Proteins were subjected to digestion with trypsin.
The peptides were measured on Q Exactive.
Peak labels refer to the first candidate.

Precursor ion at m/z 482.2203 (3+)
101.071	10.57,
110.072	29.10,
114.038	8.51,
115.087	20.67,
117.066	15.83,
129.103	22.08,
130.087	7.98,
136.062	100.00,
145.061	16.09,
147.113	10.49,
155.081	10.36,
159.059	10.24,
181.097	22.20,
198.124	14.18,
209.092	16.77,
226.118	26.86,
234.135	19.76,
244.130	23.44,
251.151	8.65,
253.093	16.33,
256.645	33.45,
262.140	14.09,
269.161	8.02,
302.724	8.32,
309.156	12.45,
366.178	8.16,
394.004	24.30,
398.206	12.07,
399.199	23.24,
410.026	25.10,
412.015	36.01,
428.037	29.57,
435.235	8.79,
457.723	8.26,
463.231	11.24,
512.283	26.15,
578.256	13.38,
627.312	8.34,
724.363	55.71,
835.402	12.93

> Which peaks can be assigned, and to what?
101.071 is immonium Q | 110.072 is immonium H | 117.066 is a2 | 129.103 is y1-H2O | 130.087 is y1-NH3 | 145.061 is b2 | 147.113 is y1 | 226.118 is b3-H2O | 244.130 is b3 | 256.645 is y4²⁺ | 262.140 is y2 | 366.178 is internal DLH | 398.206 is b5-H3PO4 | 399.199 is y3 | 463.231 is internal PDLH | 512.283 is y4 | 578.256 is internal PDLHD | 627.312 is y5 | 724.363 is y6 | 835.402 is b9-H3PO4

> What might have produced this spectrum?
SGVAT[Phospho]PQPDLHDK
Probability correct: 0.95
Next best: S[Phospho]GVATPQPDLHDK, 0.05

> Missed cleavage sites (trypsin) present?
There are none.

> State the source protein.
non-specific serine/threonine protein kinase (stk-10, V5IQP2), residues 77 to 89.